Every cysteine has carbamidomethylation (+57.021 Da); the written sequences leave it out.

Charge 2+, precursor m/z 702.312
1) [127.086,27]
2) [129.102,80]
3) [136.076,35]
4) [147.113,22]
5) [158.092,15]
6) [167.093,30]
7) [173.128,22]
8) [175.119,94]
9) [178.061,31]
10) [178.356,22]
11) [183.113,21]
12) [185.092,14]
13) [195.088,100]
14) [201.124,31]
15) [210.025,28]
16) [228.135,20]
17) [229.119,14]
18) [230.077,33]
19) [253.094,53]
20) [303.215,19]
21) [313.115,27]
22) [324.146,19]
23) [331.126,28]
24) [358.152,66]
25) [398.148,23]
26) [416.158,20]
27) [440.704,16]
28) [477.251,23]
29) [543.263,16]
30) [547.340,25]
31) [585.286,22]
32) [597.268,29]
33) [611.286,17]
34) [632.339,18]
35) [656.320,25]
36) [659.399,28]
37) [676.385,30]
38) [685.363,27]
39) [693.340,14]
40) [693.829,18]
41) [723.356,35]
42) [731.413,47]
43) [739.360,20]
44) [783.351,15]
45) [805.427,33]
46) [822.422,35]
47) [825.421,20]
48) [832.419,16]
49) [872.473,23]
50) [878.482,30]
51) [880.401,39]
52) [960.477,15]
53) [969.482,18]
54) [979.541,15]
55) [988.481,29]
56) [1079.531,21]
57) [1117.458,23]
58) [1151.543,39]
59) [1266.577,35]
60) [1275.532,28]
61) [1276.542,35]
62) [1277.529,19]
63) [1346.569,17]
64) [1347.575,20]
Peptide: HDYYTIGTYDR
Match confidence: 0.99
Runners-up: none
PTMs: none
Chemical formula: C63H86N16O21
Bond coverage: 6 of 10
Observed mass: 1402.609 Da
Residues whose order the peaks leave open: T5-I6, G7-D10
Labelled peaks: 175.119 = y1; 611.286 = y5; 825.421 = y7; 988.481 = y8; 1151.543 = y9; 1266.577 = y10; 253.094 = b2; 416.158 = b3; 158.092 = y1-NH3; 398.148 = b3-H2O; 136.076 = Y immonium

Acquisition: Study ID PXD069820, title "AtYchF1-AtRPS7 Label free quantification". Organism: Arabidopsis thaliana. Sample details: material: whole seedlings; time: 11 days old. The proteins were cleaved with trypsin. Spectra from Orbitrap Fusion Lumos, fragmentation method HCD.